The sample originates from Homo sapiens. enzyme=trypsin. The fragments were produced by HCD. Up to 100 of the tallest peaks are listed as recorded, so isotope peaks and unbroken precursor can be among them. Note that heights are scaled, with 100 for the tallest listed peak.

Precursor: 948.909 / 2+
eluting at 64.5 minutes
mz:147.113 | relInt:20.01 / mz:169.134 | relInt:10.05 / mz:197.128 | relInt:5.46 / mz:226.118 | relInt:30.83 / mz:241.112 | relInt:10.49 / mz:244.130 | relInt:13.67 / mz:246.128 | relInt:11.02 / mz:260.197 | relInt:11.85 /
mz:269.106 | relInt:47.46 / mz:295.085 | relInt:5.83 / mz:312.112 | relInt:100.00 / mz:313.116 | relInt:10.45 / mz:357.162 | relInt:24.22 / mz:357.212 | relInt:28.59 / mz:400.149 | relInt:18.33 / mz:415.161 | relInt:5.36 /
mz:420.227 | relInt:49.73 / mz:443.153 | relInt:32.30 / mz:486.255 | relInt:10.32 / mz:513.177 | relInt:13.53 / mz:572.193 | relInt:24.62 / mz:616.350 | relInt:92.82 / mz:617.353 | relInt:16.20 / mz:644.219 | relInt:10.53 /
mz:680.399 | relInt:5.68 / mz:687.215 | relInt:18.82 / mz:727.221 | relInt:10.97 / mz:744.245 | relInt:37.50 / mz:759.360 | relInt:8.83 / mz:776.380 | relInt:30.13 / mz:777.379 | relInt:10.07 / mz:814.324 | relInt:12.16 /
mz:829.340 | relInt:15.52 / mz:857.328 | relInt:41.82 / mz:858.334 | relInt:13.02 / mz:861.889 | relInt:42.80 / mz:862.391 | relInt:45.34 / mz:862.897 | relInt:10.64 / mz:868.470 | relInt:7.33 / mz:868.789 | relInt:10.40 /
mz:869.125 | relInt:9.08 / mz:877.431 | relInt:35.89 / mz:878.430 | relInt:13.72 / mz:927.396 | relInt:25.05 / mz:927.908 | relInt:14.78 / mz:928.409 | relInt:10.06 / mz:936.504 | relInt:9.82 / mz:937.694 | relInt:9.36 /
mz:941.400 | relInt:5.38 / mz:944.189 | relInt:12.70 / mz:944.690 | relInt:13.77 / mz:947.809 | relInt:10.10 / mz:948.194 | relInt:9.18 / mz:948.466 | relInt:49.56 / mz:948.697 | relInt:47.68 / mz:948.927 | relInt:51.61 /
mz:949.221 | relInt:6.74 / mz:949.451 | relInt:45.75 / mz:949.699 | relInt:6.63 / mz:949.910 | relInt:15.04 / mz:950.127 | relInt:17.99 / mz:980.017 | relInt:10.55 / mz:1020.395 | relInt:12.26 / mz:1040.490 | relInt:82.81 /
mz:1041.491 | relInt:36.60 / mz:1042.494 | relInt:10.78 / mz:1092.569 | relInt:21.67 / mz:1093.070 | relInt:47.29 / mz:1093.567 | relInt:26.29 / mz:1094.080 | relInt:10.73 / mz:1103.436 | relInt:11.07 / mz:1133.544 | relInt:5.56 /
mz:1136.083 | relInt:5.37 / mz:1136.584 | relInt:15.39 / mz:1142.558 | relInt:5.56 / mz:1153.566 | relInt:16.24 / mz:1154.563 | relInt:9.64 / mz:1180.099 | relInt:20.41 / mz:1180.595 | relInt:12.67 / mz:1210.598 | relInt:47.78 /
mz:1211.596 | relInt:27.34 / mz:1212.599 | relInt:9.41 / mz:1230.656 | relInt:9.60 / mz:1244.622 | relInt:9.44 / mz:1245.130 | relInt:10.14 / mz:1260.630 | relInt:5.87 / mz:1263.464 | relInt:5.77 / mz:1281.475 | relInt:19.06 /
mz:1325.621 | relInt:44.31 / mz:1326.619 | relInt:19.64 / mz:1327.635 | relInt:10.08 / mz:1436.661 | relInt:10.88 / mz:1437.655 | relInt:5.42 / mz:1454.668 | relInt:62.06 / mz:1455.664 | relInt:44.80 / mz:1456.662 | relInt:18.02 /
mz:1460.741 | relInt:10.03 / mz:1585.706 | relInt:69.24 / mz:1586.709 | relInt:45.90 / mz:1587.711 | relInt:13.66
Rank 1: (+43.01)-MHMEDGIYTC(+57.02)PVC(+57.02)IK - very strong, 99%
PTMs: carbamylation on the N-terminus, carbamidomethylation on C10 and carbamidomethylation on C13
Theoretical neutral mass: 1895.8038 Da
Share of listed intensity explained: 63%
Bond coverage: 13 of 14
Measured neutral mass: 1895.803 Da
Order taken from the database: P11-V12
Labelled peaks:
ion	m/z
y1	147.113
y2	260.197
y3	420.227
y5	616.350
y6	776.380
y7	877.431
y8	1040.490
y9	1153.566
y10	1210.598
y11	1325.621
y12	1454.668
y13	1585.706
y14(2+)	861.889
b2	312.112
b3	443.153
b4	572.193
b6	744.245
b7	857.328
b8	1020.395
b10	1281.475
y6-17	759.360
y12-18	1436.661
b9-18	1103.436
b10-18	1263.464
a3	415.161
int(PV-28)	169.134
int(PV)	197.128
int(HM-28)	241.112
int(HM)	269.106
int(C(+57.02)PV)	357.162
int(HMED)	513.177
b2+i	313.116
y5+i	617.353
y6+i	777.379
b7+i	858.334
y14(2+)+i	862.391
y14(2+)+2i	862.897
y7+i	878.430
y8+i	1041.491
y8+2i	1042.494
y9+i	1154.563
y10+i	1211.596
y10+2i	1212.599
y11+i	1326.619
y12-18+i	1437.655
y12+i	1455.664
y12+2i	1456.662
y13+i	1586.709
y13+2i	1587.711